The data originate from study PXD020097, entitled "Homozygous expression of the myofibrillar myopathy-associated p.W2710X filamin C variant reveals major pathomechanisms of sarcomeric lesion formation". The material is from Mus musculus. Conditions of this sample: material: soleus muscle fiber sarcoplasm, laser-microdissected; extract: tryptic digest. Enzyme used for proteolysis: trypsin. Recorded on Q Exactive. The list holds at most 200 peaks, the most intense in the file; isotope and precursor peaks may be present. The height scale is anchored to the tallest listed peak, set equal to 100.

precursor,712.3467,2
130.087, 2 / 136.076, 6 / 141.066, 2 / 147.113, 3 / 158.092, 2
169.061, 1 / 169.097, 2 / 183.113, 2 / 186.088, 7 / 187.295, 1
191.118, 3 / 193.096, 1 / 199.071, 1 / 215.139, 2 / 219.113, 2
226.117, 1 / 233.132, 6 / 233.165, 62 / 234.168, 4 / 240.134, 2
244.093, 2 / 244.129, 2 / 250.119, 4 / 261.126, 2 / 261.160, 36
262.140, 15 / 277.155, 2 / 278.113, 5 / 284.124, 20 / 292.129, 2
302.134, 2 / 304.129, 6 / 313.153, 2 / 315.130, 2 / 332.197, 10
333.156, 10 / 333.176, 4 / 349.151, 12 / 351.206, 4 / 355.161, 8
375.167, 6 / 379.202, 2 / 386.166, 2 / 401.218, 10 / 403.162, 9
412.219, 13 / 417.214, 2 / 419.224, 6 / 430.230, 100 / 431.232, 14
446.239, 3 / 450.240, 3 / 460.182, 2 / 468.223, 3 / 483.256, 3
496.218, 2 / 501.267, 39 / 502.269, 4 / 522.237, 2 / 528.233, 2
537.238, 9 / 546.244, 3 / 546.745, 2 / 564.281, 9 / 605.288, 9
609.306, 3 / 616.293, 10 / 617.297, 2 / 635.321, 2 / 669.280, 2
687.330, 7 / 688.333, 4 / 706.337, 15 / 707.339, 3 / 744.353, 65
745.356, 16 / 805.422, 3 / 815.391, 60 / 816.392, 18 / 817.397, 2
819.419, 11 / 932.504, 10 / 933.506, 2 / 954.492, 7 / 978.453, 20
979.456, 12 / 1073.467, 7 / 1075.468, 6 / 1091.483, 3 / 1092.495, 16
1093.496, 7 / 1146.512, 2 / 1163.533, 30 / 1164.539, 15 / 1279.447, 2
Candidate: LFANYAGADAPADK (0.99)
Formula: C64H94N16O21; Theoretical neutral mass: 1422.6779 Da; Bond coverage: 12 of 13; Protein: Myosin-7 (Myh7, Q91Z83); Species: Mus musculus; Cleavage: one end was not made by the enzyme; Stretches of unproven order: L1-F2
Fragment matches:
ion	m/z
y4+	430.230
y8+	744.353
a2+	233.165
y9+	815.391
y5+	501.267
b2+	261.160
y12+	1163.533
int. DAP	284.124
y10+	978.453
y9+ isotope	816.392
y8+ isotope	745.356
y11+	1092.495
y2+	262.140
y12+ isotope	1164.539
y4+ isotope	431.232
y4-H2O+	412.219
int. ANY	349.151
y10+ isotope	979.456
b3+	332.197
int. FAN	333.156
y6+	616.293
int. ADAP	355.161
int. AN	186.088
y7+	687.330
y11+ isotope	1093.496
immonium Y	136.076
y11-NH3+	1075.468
int. NY	278.113
a2+ isotope	234.168
y7+ isotope	688.333
int. NY-CO	250.119
y5+ isotope	502.269
y3+	333.176
b5+	609.306
y1+	147.113
y5-H2O+	483.256
b4+	446.239
int. FA-CO	191.118
y9+ 2nd isotope	817.397
int. FANY	496.218
int. AP	169.097
y12-NH3+	1146.512
int. GAD	244.093
y2-H2O+	244.129
y6+ isotope	617.297
y1-NH3+	130.087
int. AN-CO	158.092
int. APA	240.134
int. FA	219.113
int. AGAD	315.130
int. YAG	292.129